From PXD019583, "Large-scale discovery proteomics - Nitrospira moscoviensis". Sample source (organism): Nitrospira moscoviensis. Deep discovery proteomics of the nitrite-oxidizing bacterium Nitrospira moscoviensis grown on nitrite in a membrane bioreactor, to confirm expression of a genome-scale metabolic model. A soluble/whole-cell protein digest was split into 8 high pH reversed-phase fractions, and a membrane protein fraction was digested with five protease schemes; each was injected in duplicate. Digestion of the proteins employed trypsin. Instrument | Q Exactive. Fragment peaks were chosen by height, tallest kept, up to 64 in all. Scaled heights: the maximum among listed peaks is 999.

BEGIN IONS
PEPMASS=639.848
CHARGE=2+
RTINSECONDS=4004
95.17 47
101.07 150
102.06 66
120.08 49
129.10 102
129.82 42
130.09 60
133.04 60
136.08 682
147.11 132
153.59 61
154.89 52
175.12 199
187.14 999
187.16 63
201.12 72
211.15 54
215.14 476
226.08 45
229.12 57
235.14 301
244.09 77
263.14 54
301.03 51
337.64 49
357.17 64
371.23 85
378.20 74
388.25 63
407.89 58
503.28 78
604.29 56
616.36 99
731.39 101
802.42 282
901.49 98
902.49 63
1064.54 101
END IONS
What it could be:
1) TLYVADLDQLK (0.99)
Modified residues: none
Intensity explained: 79%
From protein: SMP-30/Gluconolactonase/LRE-like region domain-containing protein (NITMOv2_0667, A0A0K2G820)
Position in protein: 119-129
Observed mass: 1277.681 Da
Order not fixed by the main ion series: T1-L2, Q9-L10
Ions assigned:
mz,ion
147.11,y1 +K
388.25,y3 +QL
503.28,y4 +D
616.36,y5 +L
731.39,y6 +D
802.42,y7 +A
901.49,y8 +V
215.14,b2 +TL
378.20,b3 +Y
129.10,y1-H2O
130.09,y1-NH3
371.23,y3-NH3
187.14,a2
201.12,int. DL-CO
229.12,int. DL
235.14,int. YV-CO
244.09,int. DQ
263.14,int. YV
357.17,int. LDQ
101.07,immonium Q
136.08,immonium Y